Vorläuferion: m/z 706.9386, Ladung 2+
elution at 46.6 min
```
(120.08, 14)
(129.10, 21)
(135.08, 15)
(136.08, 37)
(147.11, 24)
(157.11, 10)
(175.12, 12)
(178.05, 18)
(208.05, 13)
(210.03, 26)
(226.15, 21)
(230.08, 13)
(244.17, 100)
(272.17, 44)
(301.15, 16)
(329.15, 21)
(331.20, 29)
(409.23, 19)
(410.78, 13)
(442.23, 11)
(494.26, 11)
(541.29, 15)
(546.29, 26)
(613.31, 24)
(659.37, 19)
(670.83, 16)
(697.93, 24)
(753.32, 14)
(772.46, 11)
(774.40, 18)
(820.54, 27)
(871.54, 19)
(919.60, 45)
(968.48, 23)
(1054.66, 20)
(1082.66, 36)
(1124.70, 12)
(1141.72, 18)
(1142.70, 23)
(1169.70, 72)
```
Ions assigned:
- y1 +K, 147.11
- y2 +P, 244.17
- y3 +S, 331.20
- y4 +Y, 494.26
- b7, 820.54
- b7 2+, 410.78
- b8 +V, 919.60
- b9 +Y, 1082.66
- b10 +S, 1169.70
- y1-H2O, 129.10
- y2-H2O, 226.15
- y7-NH3 2+, 409.23
- y10-H2O, 1141.72
- y10-NH3, 1142.70
- p-H2O 2+, 697.93
- imm(Y), 136.08
Best candidate: RPLVLQLVYSPK (confidence 0.90)
Mods: none
Explained intensity: 55%
Cleavages seen: 5 of 11
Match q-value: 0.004
Observed mass: 1411.863 Da
Order taken from the database: R1-L7

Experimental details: The proteins were cleaved with trypsin. The peptide ions were fragmented by HCD; the mass spectrometer was Q Exactive.